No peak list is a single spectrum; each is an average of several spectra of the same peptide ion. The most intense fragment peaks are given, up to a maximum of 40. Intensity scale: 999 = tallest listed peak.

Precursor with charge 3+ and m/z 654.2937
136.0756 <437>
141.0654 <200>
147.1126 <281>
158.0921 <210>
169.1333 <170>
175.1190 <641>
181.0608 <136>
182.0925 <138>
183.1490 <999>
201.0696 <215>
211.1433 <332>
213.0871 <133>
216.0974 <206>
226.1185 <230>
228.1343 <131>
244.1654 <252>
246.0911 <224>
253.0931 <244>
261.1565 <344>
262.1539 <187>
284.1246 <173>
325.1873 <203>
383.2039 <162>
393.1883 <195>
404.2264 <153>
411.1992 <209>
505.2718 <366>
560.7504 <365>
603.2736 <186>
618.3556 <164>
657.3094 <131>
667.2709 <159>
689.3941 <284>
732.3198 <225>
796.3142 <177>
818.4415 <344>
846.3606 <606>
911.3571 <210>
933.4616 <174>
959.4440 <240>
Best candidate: MNTEATHDQN[Deamidated]EALTTGAR (high)
PTMs: deamidation on N10; Monoisotopic mass: 1959.8592 Da; Explained intensity: 26%; Bond coverage: 9 of 17; Source protein: Cytoskeleton protein RodZ (rodZ, P27434); Species: Escherichia coli; Order not shown by the fragments: M1-N2, T3-T6, H7-Q9, T15-A17
Annotation:
y1	175.1190
y4	404.2264
y5	505.2718
y6	618.3556
y7	689.3941
y8	818.4415
y9	933.4616
y12²⁺	657.3094
b2	246.0911
y1-NH3	158.0921

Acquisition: Organism of origin: Escherichia coli. The spectra were recorded with HCD fragmentation.